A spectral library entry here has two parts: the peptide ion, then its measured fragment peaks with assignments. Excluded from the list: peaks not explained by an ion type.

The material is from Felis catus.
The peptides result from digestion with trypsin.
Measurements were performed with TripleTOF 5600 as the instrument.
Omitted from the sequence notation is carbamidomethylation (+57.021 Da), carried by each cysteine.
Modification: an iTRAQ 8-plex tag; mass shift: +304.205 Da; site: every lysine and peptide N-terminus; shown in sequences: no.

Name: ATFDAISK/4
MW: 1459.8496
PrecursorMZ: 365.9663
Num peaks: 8
305.209 731 tag ion
348.252 125 a1
376.244 999 b1
451.318 366 y1
477.301 308 b2
538.342 364 y2
739.388 338 b4
810.427 115 b5
ID confidence: 99%